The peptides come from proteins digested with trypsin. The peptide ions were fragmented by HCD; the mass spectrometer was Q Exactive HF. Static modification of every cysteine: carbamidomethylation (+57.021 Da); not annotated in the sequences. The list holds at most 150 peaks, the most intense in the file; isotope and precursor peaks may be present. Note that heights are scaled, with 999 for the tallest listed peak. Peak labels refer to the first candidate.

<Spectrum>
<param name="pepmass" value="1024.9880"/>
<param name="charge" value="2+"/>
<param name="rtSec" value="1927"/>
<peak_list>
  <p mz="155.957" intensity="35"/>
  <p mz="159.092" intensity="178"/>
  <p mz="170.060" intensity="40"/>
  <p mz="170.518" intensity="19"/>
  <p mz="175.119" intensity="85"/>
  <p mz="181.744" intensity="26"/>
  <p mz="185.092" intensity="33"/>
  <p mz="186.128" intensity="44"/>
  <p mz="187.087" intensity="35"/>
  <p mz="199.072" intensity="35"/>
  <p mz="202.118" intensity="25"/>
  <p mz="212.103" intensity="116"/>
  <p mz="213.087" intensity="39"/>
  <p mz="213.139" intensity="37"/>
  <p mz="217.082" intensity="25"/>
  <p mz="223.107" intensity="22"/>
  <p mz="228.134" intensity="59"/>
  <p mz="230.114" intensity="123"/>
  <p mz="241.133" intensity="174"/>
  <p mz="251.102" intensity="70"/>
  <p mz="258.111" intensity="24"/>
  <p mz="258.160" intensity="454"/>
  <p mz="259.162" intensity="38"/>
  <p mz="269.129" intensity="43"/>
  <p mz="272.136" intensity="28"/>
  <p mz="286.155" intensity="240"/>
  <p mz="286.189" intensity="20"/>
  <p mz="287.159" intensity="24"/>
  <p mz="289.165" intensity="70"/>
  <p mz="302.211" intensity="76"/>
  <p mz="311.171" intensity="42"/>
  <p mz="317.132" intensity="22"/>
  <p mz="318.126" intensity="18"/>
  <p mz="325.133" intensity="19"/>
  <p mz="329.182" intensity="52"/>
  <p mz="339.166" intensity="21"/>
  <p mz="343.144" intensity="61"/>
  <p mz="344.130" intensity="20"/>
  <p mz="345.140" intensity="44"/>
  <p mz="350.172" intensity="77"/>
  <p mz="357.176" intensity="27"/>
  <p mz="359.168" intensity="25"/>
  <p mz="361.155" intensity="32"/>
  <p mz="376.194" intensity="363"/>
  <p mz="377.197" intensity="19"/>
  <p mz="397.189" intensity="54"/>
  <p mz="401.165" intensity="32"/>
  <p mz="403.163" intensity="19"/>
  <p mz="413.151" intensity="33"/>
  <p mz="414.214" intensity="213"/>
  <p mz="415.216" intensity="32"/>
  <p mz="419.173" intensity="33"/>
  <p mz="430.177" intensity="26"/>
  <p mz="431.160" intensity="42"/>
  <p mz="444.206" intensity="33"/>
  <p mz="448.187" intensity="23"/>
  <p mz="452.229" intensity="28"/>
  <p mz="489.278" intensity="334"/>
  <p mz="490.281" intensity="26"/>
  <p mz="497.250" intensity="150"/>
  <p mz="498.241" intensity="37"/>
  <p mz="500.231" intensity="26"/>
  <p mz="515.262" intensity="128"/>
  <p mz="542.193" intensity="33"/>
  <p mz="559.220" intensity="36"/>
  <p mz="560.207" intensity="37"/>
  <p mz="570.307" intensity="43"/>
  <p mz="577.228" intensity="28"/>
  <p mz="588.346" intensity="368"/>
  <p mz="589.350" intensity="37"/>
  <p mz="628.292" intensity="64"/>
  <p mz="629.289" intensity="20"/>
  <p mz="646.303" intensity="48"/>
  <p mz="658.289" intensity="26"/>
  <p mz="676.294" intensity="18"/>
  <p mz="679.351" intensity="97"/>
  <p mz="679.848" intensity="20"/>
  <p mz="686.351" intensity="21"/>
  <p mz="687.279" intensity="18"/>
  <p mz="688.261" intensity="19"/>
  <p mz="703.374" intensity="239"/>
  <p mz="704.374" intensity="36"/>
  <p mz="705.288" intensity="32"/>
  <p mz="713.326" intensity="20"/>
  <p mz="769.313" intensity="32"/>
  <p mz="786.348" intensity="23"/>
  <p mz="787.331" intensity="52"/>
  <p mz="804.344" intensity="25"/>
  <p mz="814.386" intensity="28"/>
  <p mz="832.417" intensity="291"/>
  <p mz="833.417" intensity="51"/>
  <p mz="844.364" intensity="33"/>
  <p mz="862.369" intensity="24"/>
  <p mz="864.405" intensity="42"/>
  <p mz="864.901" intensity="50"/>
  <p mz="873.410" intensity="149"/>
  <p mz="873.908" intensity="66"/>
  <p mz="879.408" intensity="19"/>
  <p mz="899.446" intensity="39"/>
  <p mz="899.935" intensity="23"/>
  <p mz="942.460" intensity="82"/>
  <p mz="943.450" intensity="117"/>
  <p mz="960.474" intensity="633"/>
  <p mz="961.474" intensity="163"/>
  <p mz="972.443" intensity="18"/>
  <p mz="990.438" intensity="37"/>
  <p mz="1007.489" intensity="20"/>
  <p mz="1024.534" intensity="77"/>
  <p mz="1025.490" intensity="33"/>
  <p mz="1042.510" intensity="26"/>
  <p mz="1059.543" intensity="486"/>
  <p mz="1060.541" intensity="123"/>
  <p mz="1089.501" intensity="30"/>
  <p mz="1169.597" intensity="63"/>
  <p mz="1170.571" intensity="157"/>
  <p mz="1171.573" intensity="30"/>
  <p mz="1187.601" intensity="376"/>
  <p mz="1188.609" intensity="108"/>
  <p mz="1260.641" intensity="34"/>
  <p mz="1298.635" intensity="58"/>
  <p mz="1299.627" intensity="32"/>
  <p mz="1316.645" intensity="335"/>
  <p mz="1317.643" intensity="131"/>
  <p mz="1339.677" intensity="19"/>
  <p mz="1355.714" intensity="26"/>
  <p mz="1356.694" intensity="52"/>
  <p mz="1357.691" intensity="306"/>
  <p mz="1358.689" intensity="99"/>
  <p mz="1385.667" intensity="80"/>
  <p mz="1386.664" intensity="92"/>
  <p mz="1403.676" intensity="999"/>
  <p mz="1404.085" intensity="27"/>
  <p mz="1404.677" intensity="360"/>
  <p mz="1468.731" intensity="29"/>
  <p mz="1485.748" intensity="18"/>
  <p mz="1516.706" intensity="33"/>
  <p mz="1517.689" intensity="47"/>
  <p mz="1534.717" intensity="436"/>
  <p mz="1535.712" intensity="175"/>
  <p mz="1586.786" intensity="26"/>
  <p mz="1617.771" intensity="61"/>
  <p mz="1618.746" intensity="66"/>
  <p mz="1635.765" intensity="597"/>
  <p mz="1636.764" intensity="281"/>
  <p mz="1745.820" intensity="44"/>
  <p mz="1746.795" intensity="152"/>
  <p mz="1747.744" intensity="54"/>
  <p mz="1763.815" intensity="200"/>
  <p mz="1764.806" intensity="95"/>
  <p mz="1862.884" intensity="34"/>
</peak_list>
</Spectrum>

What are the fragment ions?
{"175.119": "y1", "289.165": "y2", "376.194": "y3", "489.278": "y4", "588.346": "y5", "703.374": "y6", "832.417": "y7", "960.474": "y8", "1059.543": "y9", "1187.601": "y10", "1316.645": "y11", "1403.676": "y12", "1534.717": "y13", "1635.765": "y14", "1763.815": "y15", "1862.884": "y16", "286.155": "b2", "414.214": "b3", "515.262": "b4", "646.303": "b5", "862.369": "b7", "990.438": "b8", "1089.501": "b9", "272.136": "y2-NH3", "359.168": "y3-NH3", "686.351": "y6-NH3", "942.460": "y8-H2O", "943.450": "y8-NH3", "1042.510": "y9-NH3", "1169.597": "y10-H2O", "1170.571": "y10-NH3", "1298.635": "y11-H2O", "1385.667": "y12-H2O", "1516.706": "y13-H2O", "1517.689": "y13-NH3", "1618.746": "y14-NH3", "1745.820": "y15-H2O", "1746.795": "y15-NH3", "873.410": "y15-H2O^2+", "397.189": "b3-NH3", "497.250": "b4-H2O", "628.292": "b5-H2O", "844.364": "b7-H2O", "258.160": "a2", "199.072": "int. SE-H2O", "202.118": "int. QT-CO", "212.103": "int. QT-H2O", "217.082": "int. SE", "228.134": "int. VQ", "230.114": "int. QT", "311.171": "int. VQT-H2O", "329.182": "int. VQT", "339.166": "int. EQV-H2O", "343.144": "int. QTM-H2O", "345.140": "int. SEQ", "357.176": "int. EQV", "361.155": "int. QTM", "415.216": "int. DVLS", "444.206": "int. SEQV", "448.187": "int. QTMS", "159.092": "immonium W", "259.162": "a2 iso1", "287.159": "b2 iso1", "377.197": "y3 iso1", "490.281": "y4 iso1", "589.350": "y5 iso1", "704.374": "y6 iso1", "833.417": "y7 iso1", "873.908": "y15-H2O^2+ iso1", "961.474": "y8 iso1", "1060.541": "y9 iso1", "1171.573": "y10-NH3 iso1", "1188.609": "y10 iso1", "1299.627": "y11-H2O iso1", "1317.643": "y11 iso1", "1386.664": "y12-H2O iso1", "1404.677": "y12 iso1", "1535.712": "y13 iso1", "1636.764": "y14 iso1", "1764.806": "y15 iso1"}

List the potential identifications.
WVQTMSEQVQEDVLSNR - 0.99

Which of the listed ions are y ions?
y1, y2, y3, y4, y5, y6, y7, y8, y9, y10, y11, y12, y13, y14, y15 and y16.

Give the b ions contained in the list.
b2, b3, b4, b5, b7, b8 and b9.

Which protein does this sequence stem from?
Apolipoprotein E (APOE, A0A452SDY7, Ursus americanus), residues 63 to 79; the same sequence is also encoded elsewhere (other genes: 1).